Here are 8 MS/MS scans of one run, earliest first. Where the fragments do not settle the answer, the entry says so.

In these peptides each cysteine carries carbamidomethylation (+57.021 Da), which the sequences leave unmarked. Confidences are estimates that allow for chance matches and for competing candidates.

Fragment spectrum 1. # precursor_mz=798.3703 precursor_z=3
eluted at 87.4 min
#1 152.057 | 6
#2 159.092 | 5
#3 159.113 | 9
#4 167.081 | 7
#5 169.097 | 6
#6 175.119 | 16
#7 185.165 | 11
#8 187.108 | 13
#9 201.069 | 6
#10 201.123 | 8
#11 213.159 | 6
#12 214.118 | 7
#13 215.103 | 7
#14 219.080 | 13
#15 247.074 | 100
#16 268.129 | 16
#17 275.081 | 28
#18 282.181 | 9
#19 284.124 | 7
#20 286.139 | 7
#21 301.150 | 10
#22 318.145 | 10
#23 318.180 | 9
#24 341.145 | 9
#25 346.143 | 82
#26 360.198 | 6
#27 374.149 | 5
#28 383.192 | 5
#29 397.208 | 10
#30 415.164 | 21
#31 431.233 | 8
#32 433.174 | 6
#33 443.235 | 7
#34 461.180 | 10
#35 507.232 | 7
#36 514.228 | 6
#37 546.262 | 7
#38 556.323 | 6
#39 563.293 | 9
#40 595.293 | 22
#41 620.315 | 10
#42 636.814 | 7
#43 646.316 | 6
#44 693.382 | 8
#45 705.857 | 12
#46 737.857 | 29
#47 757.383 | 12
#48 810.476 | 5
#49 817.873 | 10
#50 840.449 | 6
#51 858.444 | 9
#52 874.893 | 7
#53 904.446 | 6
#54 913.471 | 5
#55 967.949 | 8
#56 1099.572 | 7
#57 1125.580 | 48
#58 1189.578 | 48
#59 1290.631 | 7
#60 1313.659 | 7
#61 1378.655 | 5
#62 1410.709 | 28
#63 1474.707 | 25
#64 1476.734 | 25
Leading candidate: MDVISVNCPSTPSTFHLM(+15.99)NAR
Estimated confidence: 99%
Modified residues: oxidation on M18; Explained intensity: 80%
Ions assigned:
#1 152.057 | 6 = ?
#2 159.092 | 5 = ?
#3 159.113 | 9 = int. SV-28
#4 167.081 | 7 = ?
#5 169.097 | 6 = int. SV-18
#6 175.119 | 16 = y1
#7 185.165 | 11 = int. VI-28
#8 187.108 | 13 = int. SV
#9 201.069 | 6 = ?
#10 201.123 | 8 = int. IS
#11 213.159 | 6 = int. VI
#12 214.118 | 7 = int. VN
#13 215.103 | 7 = int. DV
#14 219.080 | 13 = a2
#15 247.074 | 100 = b2
#16 268.129 | 16 = int. PST-18
#17 275.081 | 28 = int. NC
#18 282.181 | 9 = ?
#19 284.124 | 7 = ?
#20 286.139 | 7 = int. PST
#21 301.150 | 10 = int. SVN
#22 318.145 | 10 = a3
#23 318.180 | 9 = ?
#24 341.145 | 9 = ?
#25 346.143 | 82 = b3
#26 360.198 | 6 = y3
#27 374.149 | 5 = int. VNC
#28 383.192 | 5 = int. PSTP
#29 397.208 | 10 = ?
#30 415.164 | 21 = ?
#31 431.233 | 8 = ?
#32 433.174 | 6 = ?
#33 443.235 | 7 = y4-64
#34 461.180 | 10 = int. SVNC
#35 507.232 | 7 = y4
#36 514.228 | 6 = ?
#37 546.262 | 7 = b5
#38 556.323 | 6 = y5-64
#39 563.293 | 9 = y10-64(2+)
#40 595.293 | 22 = y10(2+)
#41 620.315 | 10 = y5
#42 636.814 | 7 = y11-18(2+)
#43 646.316 | 6 = ?
#44 693.382 | 8 = y6-64
#45 705.857 | 12 = y13-64(2+)
#46 737.857 | 29 = y13(2+)
#47 757.383 | 12 = y6
#48 810.476 | 5 = ?
#49 817.873 | 10 = y14(2+)
#50 840.449 | 6 = y7-64
#51 858.444 | 9 = ?
#52 874.893 | 7 = y15(2+)
#53 904.446 | 6 = y7
#54 913.471 | 5 = ?
#55 967.949 | 8 = y17(2+)
#56 1099.572 | 7 = ?
#57 1125.580 | 48 = y10-64
#58 1189.578 | 48 = y10
#59 1290.631 | 7 = y11
#60 1313.659 | 7 = y12-64
#61 1378.655 | 5 = ?
#62 1410.709 | 28 = y13-64
#63 1474.707 | 25 = y13
#64 1476.734 | 25 = ?

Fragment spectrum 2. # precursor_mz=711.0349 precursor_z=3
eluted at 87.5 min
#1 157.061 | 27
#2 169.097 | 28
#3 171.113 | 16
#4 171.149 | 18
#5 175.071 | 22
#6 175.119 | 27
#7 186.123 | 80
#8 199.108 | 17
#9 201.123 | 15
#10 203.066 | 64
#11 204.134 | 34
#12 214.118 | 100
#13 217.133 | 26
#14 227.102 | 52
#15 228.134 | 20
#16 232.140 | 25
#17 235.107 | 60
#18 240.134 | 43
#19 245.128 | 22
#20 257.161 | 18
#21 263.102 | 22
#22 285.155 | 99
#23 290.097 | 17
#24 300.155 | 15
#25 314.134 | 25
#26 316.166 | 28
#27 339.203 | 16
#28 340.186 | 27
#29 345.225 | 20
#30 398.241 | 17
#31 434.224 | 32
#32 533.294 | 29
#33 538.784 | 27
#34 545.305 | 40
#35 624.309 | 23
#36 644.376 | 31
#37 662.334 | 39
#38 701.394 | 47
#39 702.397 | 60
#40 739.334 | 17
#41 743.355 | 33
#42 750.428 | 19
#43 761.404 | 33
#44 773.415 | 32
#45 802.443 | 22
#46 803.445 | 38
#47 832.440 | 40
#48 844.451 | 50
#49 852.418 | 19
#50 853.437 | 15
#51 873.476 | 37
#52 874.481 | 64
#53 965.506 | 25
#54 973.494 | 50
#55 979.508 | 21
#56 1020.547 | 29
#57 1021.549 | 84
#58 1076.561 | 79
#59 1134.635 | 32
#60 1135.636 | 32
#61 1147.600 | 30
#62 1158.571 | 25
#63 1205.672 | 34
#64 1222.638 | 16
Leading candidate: SDSPEIVQKAPFAVEVTEGK
Estimated confidence: 99%
Modified residues: none; Explained intensity: 29%
Ions assigned:
#1 157.061 | 27 = ?
#2 169.097 | 28 = ?
#3 171.113 | 16 = ?
#4 171.149 | 18 = ?
#5 175.071 | 22 = a2
#6 175.119 | 27 = ?
#7 186.123 | 80 = y2-18
#8 199.108 | 17 = ?
#9 201.123 | 15 = ?
#10 203.066 | 64 = b2
#11 204.134 | 34 = y2
#12 214.118 | 100 = ?
#13 217.133 | 26 = ?
#14 227.102 | 52 = ?
#15 228.134 | 20 = ?
#16 232.140 | 25 = ?
#17 235.107 | 60 = ?
#18 240.134 | 43 = ?
#19 245.128 | 22 = ?
#20 257.161 | 18 = ?
#21 263.102 | 22 = ?
#22 285.155 | 99 = ?
#23 290.097 | 17 = b3
#24 300.155 | 15 = int. AVE
#25 314.134 | 25 = int. SPE
#26 316.166 | 28 = int. APF
#27 339.203 | 16 = ?
#28 340.186 | 27 = int. PEI
#29 345.225 | 20 = ?
#30 398.241 | 17 = ?
#31 434.224 | 32 = y4
#32 533.294 | 29 = y5
#33 538.784 | 27 = y10(2+)
#34 545.305 | 40 = ?
#35 624.309 | 23 = ?
#36 644.376 | 31 = ?
#37 662.334 | 39 = y6
#38 701.394 | 47 = ?
#39 702.397 | 60 = ?
#40 739.334 | 17 = ?
#41 743.355 | 33 = ?
#42 750.428 | 19 = ?
#43 761.404 | 33 = y7
#44 773.415 | 32 = ?
#45 802.443 | 22 = ?
#46 803.445 | 38 = ?
#47 832.440 | 40 = y8
#48 844.451 | 50 = ?
#49 852.418 | 19 = ?
#50 853.437 | 15 = ?
#51 873.476 | 37 = ?
#52 874.481 | 64 = ?
#53 965.506 | 25 = ?
#54 973.494 | 50 = ?
#55 979.508 | 21 = y9
#56 1020.547 | 29 = ?
#57 1021.549 | 84 = ?
#58 1076.561 | 79 = y10
#59 1134.635 | 32 = ?
#60 1135.636 | 32 = ?
#61 1147.600 | 30 = y11
#62 1158.571 | 25 = ?
#63 1205.672 | 34 = ?
#64 1222.638 | 16 = ?
Apparently also in the isolation window: VVGTVLLDGTAYGR/2 at m/z 710.89, with y1 175.119; y2 232.140; y6 624.309; y7 739.334; y8 852.418; y9 965.506; y12 1222.638

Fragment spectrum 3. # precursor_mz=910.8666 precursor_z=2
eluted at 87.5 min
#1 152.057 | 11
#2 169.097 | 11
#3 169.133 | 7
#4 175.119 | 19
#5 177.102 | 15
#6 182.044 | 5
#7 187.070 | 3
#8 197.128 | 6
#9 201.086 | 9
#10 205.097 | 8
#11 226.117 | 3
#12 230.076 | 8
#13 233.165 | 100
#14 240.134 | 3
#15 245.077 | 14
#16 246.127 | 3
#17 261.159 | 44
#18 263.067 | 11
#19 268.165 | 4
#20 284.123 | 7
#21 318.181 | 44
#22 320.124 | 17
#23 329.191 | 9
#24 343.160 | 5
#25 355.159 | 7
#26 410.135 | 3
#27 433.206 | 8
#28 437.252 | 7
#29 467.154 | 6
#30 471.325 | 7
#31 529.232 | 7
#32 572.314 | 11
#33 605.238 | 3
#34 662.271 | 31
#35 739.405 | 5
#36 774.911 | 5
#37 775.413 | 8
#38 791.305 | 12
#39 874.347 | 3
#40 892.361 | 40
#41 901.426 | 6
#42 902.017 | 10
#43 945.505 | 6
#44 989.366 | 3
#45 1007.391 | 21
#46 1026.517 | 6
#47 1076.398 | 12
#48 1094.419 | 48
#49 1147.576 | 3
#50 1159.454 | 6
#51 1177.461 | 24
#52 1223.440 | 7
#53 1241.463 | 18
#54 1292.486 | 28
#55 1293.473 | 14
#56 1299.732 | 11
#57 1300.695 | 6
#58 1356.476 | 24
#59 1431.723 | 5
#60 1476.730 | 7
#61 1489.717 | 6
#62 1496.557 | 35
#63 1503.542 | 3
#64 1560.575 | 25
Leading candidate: FLGFDM(+15.99)SDTEGRDAED
Estimated confidence: 99%
Modified residues: oxidation on M6; Explained intensity: 67%
Ions assigned:
#1 152.057 | 11 = ?
#2 169.097 | 11 = ?
#3 169.133 | 7 = ?
#4 175.119 | 19 = ?
#5 177.102 | 15 = int. GF-28
#6 182.044 | 5 = ?
#7 187.070 | 3 = int. EG
#8 197.128 | 6 = ?
#9 201.086 | 9 = int. AE
#10 205.097 | 8 = int. GF
#11 226.117 | 3 = ?
#12 230.076 | 8 = ?
#13 233.165 | 100 = a2
#14 240.134 | 3 = ?
#15 245.077 | 14 = y2-18
#16 246.127 | 3 = ?
#17 261.159 | 44 = b2
#18 263.067 | 11 = int. DM(+15.99)
#19 268.165 | 4 = ?
#20 284.123 | 7 = ?
#21 318.181 | 44 = b3
#22 320.124 | 17 = int. GFD
#23 329.191 | 9 = ?
#24 343.160 | 5 = ?
#25 355.159 | 7 = ?
#26 410.135 | 3 = int. FDM(+15.99)
#27 433.206 | 8 = int. LGFD
#28 437.252 | 7 = ?
#29 467.154 | 6 = ?
#30 471.325 | 7 = ?
#31 529.232 | 7 = ?
#32 572.314 | 11 = ?
#33 605.238 | 3 = ?
#34 662.271 | 31 = y6
#35 739.405 | 5 = ?
#36 774.911 | 5 = ?
#37 775.413 | 8 = ?
#38 791.305 | 12 = y7
#39 874.347 | 3 = y8-18
#40 892.361 | 40 = y8
#41 901.426 | 6 = ?
#42 902.017 | 10 = ?
#43 945.505 | 6 = ?
#44 989.366 | 3 = y9-18
#45 1007.391 | 21 = y9
#46 1026.517 | 6 = ?
#47 1076.398 | 12 = y10-18
#48 1094.419 | 48 = y10
#49 1147.576 | 3 = ?
#50 1159.454 | 6 = b10
#51 1177.461 | 24 = y11-64
#52 1223.440 | 7 = y11-18
#53 1241.463 | 18 = y11
#54 1292.486 | 28 = y12-64
#55 1293.473 | 14 = ?
#56 1299.732 | 11 = ?
#57 1300.695 | 6 = ?
#58 1356.476 | 24 = y12
#59 1431.723 | 5 = ?
#60 1476.730 | 7 = ?
#61 1489.717 | 6 = ?
#62 1496.557 | 35 = ?
#63 1503.542 | 3 = y13
#64 1560.575 | 25 = y14

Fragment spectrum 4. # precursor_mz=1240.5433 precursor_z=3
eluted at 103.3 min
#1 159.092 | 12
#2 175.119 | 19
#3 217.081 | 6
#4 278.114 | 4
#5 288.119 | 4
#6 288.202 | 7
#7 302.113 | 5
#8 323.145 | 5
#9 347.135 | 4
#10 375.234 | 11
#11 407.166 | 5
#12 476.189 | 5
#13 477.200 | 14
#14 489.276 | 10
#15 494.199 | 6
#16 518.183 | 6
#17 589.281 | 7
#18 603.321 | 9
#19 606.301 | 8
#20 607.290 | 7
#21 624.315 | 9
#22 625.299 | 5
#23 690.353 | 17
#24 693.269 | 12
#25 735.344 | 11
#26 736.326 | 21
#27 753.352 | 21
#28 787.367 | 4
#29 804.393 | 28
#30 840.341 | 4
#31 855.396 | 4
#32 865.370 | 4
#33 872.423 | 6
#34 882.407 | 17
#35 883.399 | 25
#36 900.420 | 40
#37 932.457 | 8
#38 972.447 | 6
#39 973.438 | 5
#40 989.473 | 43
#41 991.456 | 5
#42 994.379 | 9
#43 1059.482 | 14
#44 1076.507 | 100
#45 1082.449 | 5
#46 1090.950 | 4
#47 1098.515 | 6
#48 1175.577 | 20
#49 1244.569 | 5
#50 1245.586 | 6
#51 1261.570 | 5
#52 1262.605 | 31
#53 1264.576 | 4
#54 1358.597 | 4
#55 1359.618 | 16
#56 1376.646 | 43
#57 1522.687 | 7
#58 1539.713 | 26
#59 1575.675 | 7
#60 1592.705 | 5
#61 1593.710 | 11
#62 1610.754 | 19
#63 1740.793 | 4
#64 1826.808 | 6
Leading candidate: QGHTSIEFPTYDTDWDSEAYNSVSGQNSNNSIR
Estimated confidence: 99%
Modified residues: none; Explained intensity: 92%
Ions assigned:
#1 159.092 | 12 = Imm-W
#2 175.119 | 19 = y1
#3 217.081 | 6 = int. DT
#4 278.114 | 4 = int. YN
#5 288.119 | 4 = int. SEA
#6 288.202 | 7 = y2
#7 302.113 | 5 = int. DW
#8 323.145 | 5 = b3
#9 347.135 | 4 = ?
#10 375.234 | 11 = y3
#11 407.166 | 5 = b4-17
#12 476.189 | 5 = ?
#13 477.200 | 14 = int. PTYD
#14 489.276 | 10 = y4
#15 494.199 | 6 = b5-17
#16 518.183 | 6 = int. DTDW
#17 589.281 | 7 = ?
#18 603.321 | 9 = y5
#19 606.301 | 8 = b6-18
#20 607.290 | 7 = b6-17
#21 624.315 | 9 = b6
#22 625.299 | 5 = ?
#23 690.353 | 17 = y6
#24 693.269 | 12 = int. PTYDTD
#25 735.344 | 11 = b7-18
#26 736.326 | 21 = b7-17
#27 753.352 | 21 = b7
#28 787.367 | 4 = y7-17
#29 804.393 | 28 = y7
#30 840.341 | 4 = ?
#31 855.396 | 4 = ?
#32 865.370 | 4 = ?
#33 872.423 | 6 = a8
#34 882.407 | 17 = b8-18
#35 883.399 | 25 = b8-17
#36 900.420 | 40 = b8
#37 932.457 | 8 = y8
#38 972.447 | 6 = y9-17
#39 973.438 | 5 = ?
#40 989.473 | 43 = y9
#41 991.456 | 5 = ?
#42 994.379 | 9 = ?
#43 1059.482 | 14 = y10-17
#44 1076.507 | 100 = y10
#45 1082.449 | 5 = b19-17(2+)
#46 1090.950 | 4 = b19(2+)
#47 1098.515 | 6 = b10
#48 1175.577 | 20 = y11
#49 1244.569 | 5 = b11-17
#50 1245.586 | 6 = y12-17
#51 1261.570 | 5 = b11
#52 1262.605 | 31 = y12
#53 1264.576 | 4 = ?
#54 1358.597 | 4 = b12-18
#55 1359.618 | 16 = y13-17
#56 1376.646 | 43 = y13
#57 1522.687 | 7 = y14-17
#58 1539.713 | 26 = y14
#59 1575.675 | 7 = b14-17
#60 1592.705 | 5 = b14
#61 1593.710 | 11 = y15-17
#62 1610.754 | 19 = y15
#63 1740.793 | 4 = ?
#64 1826.808 | 6 = y17

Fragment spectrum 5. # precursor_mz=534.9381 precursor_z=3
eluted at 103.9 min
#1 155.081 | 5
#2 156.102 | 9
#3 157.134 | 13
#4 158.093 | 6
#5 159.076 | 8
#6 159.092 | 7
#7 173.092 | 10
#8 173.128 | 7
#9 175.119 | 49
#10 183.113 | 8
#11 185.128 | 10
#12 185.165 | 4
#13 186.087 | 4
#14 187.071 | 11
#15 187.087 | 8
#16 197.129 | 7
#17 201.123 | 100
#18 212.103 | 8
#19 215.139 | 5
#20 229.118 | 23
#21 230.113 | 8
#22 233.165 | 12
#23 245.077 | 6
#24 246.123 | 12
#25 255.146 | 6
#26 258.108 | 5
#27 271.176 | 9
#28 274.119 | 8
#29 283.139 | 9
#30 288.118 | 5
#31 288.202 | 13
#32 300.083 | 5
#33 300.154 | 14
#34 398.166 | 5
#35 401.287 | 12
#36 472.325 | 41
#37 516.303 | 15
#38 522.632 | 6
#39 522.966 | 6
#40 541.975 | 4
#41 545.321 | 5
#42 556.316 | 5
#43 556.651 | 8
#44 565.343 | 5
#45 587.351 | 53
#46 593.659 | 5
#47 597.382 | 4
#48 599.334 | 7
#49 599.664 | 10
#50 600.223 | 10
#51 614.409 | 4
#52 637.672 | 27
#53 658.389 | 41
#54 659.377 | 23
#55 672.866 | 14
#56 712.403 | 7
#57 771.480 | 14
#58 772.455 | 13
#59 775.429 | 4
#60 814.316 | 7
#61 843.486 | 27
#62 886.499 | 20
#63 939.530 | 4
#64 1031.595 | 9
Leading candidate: GATADDSVDLADALIR
Estimated confidence: 99%
Modified residues: none; Explained intensity: 39%
Ions assigned:
#1 155.081 | 5 = ?
#2 156.102 | 9 = ?
#3 157.134 | 13 = ?
#4 158.093 | 6 = y1-17
#5 159.076 | 8 = ?
#6 159.092 | 7 = ?
#7 173.092 | 10 = ?
#8 173.128 | 7 = ?
#9 175.119 | 49 = y1
#10 183.113 | 8 = ?
#11 185.128 | 10 = ?
#12 185.165 | 4 = ?
#13 186.087 | 4 = ?
#14 187.071 | 11 = ?
#15 187.087 | 8 = ?
#16 197.129 | 7 = ?
#17 201.123 | 100 = ?
#18 212.103 | 8 = b3-18
#19 215.139 | 5 = ?
#20 229.118 | 23 = ?
#21 230.113 | 8 = b3
#22 233.165 | 12 = ?
#23 245.077 | 6 = ?
#24 246.123 | 12 = ?
#25 255.146 | 6 = ?
#26 258.108 | 5 = int. ADA
#27 271.176 | 9 = y2-17
#28 274.119 | 8 = ?
#29 283.139 | 9 = b4-18
#30 288.118 | 5 = int. TAD
#31 288.202 | 13 = y2
#32 300.083 | 5 = ?
#33 300.154 | 14 = int. DLA
#34 398.166 | 5 = b5-18
#35 401.287 | 12 = y3
#36 472.325 | 41 = y4
#37 516.303 | 15 = ?
#38 522.632 | 6 = ?
#39 522.966 | 6 = ?
#40 541.975 | 4 = ?
#41 545.321 | 5 = ?
#42 556.316 | 5 = ?
#43 556.651 | 8 = ?
#44 565.343 | 5 = ?
#45 587.351 | 53 = y5
#46 593.659 | 5 = ?
#47 597.382 | 4 = ?
#48 599.334 | 7 = ?
#49 599.664 | 10 = ?
#50 600.223 | 10 = b7-18
#51 614.409 | 4 = ?
#52 637.672 | 27 = ?
#53 658.389 | 41 = y6
#54 659.377 | 23 = ?
#55 672.866 | 14 = ?
#56 712.403 | 7 = ?
#57 771.480 | 14 = y7
#58 772.455 | 13 = ?
#59 775.429 | 4 = ?
#60 814.316 | 7 = b9-18
#61 843.486 | 27 = ?
#62 886.499 | 20 = y8
#63 939.530 | 4 = ?
#64 1031.595 | 9 = ?

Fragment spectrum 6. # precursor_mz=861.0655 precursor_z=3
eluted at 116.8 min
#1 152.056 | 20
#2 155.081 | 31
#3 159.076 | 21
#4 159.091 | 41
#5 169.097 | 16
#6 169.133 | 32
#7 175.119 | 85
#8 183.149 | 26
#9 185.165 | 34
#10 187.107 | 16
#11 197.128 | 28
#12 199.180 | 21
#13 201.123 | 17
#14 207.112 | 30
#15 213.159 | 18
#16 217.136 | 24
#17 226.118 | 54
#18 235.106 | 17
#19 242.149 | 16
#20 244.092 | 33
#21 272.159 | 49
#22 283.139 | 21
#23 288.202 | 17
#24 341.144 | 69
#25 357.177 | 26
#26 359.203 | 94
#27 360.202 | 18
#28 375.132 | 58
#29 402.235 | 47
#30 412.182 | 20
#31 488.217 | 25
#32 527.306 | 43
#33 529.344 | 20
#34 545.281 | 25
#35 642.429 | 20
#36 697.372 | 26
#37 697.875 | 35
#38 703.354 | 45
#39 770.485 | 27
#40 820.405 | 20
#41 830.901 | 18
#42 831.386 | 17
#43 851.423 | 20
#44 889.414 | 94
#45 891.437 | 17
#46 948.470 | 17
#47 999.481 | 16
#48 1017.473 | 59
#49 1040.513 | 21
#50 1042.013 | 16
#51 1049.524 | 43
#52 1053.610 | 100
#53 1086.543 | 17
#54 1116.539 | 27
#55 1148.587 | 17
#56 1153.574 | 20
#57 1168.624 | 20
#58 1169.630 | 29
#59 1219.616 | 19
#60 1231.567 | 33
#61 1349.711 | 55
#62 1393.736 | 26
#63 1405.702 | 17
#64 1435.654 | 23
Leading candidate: MDQIASAFGPQGFDVQGEGTWPSR
Estimated confidence: 99%
Modified residues: none; Explained intensity: 36%
Ions assigned:
#1 152.056 | 20 = ?
#2 155.081 | 31 = ?
#3 159.076 | 21 = ?
#4 159.091 | 41 = Imm-W
#5 169.097 | 16 = ?
#6 169.133 | 32 = ?
#7 175.119 | 85 = y1
#8 183.149 | 26 = ?
#9 185.165 | 34 = ?
#10 187.107 | 16 = ?
#11 197.128 | 28 = ?
#12 199.180 | 21 = ?
#13 201.123 | 17 = ?
#14 207.112 | 30 = ?
#15 213.159 | 18 = ?
#16 217.136 | 24 = ?
#17 226.118 | 54 = ?
#18 235.106 | 17 = ?
#19 242.149 | 16 = ?
#20 244.092 | 33 = int. GEG
#21 272.159 | 49 = int. IAS
#22 283.139 | 21 = int. GPQ
#23 288.202 | 17 = ?
#24 341.144 | 69 = ?
#25 357.177 | 26 = int. DQI
#26 359.203 | 94 = y3
#27 360.202 | 18 = ?
#28 375.132 | 58 = b3
#29 402.235 | 47 = ?
#30 412.182 | 20 = ?
#31 488.217 | 25 = b4
#32 527.306 | 43 = ?
#33 529.344 | 20 = ?
#34 545.281 | 25 = y4
#35 642.429 | 20 = ?
#36 697.372 | 26 = ?
#37 697.875 | 35 = ?
#38 703.354 | 45 = y6
#39 770.485 | 27 = ?
#40 820.405 | 20 = ?
#41 830.901 | 18 = ?
#42 831.386 | 17 = ?
#43 851.423 | 20 = ?
#44 889.414 | 94 = y8
#45 891.437 | 17 = ?
#46 948.470 | 17 = ?
#47 999.481 | 16 = ?
#48 1017.473 | 59 = y9
#49 1040.513 | 21 = ?
#50 1042.013 | 16 = ?
#51 1049.524 | 43 = ?
#52 1053.610 | 100 = ?
#53 1086.543 | 17 = ?
#54 1116.539 | 27 = y10
#55 1148.587 | 17 = ?
#56 1153.574 | 20 = ?
#57 1168.624 | 20 = ?
#58 1169.630 | 29 = ?
#59 1219.616 | 19 = ?
#60 1231.567 | 33 = y11
#61 1349.711 | 55 = ?
#62 1393.736 | 26 = ?
#63 1405.702 | 17 = ?
#64 1435.654 | 23 = y13
Apparently also in the isolation window: AYEDETDESFPQDPGEQLAAVLR/3 at m/z 860.73, with b2 235.106; y2 288.202; y5 529.344; y6 642.429; y7 770.485; y10 1053.610; y11 1168.624; y13 1393.736

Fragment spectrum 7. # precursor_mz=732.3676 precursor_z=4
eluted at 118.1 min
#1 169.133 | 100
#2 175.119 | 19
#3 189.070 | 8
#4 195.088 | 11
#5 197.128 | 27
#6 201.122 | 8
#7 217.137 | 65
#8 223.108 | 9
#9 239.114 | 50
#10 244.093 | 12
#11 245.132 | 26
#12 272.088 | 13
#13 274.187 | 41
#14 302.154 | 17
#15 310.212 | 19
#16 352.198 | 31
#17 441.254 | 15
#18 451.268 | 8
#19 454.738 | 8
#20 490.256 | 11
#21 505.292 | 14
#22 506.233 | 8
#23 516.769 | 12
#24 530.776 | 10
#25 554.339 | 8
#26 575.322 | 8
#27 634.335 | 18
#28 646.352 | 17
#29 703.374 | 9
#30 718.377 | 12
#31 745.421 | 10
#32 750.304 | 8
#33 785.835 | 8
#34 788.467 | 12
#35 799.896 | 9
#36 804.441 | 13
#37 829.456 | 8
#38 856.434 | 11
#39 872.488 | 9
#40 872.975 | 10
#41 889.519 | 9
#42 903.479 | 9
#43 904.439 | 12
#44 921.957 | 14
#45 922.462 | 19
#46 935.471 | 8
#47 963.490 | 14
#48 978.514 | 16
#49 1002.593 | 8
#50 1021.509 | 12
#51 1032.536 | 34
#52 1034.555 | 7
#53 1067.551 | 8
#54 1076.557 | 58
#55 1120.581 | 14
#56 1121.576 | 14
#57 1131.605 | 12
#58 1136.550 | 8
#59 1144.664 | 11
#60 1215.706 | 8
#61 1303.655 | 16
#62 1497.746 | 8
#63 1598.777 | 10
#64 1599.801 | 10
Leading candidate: no confident match

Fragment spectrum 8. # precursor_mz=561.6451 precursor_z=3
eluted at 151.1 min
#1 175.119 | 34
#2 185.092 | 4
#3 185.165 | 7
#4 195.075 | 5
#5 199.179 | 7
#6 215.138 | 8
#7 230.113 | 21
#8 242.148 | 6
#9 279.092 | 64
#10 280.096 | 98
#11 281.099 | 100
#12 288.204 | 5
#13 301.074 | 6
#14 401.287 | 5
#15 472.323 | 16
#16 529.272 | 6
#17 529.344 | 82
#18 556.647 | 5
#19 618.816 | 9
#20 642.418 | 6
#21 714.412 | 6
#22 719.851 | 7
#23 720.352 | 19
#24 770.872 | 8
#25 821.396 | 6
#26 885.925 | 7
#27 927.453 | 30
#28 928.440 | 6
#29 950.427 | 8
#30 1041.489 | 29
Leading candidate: LLDRGEAGDNIGALLR
Estimated confidence: 90%
Modified residues: none; Explained intensity: 34%
Ions assigned:
#1 175.119 | 34 = y1
#2 185.092 | 4 = ?
#3 185.165 | 7 = ?
#4 195.075 | 5 = ?
#5 199.179 | 7 = a2
#6 215.138 | 8 = ?
#7 230.113 | 21 = ?
#8 242.148 | 6 = int. IGA
#9 279.092 | 64 = ?
#10 280.096 | 98 = ?
#11 281.099 | 100 = ?
#12 288.204 | 5 = y2
#13 301.074 | 6 = ?
#14 401.287 | 5 = y3
#15 472.323 | 16 = y4
#16 529.272 | 6 = ?
#17 529.344 | 82 = y5
#18 556.647 | 5 = ?
#19 618.816 | 9 = ?
#20 642.418 | 6 = ?
#21 714.412 | 6 = ?
#22 719.851 | 7 = ?
#23 720.352 | 19 = ?
#24 770.872 | 8 = ?
#25 821.396 | 6 = ?
#26 885.925 | 7 = ?
#27 927.453 | 30 = b9
#28 928.440 | 6 = ?
#29 950.427 | 8 = ?
#30 1041.489 | 29 = b10

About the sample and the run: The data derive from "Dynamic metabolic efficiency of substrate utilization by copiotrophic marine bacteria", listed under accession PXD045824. The study covers Alteromonas macleodii and Ruegeria pomeroyi DSS-3. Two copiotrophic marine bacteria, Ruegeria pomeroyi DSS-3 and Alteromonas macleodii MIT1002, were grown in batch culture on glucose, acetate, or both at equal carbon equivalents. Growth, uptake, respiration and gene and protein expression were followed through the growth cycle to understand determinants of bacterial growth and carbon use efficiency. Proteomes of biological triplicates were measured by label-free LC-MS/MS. The sample: strain: DSS-3; material: cells; medium: glucose + acetate. Enzyme used for proteolysis: trypsin. The mass spectrometer was Orbitrap Fusion.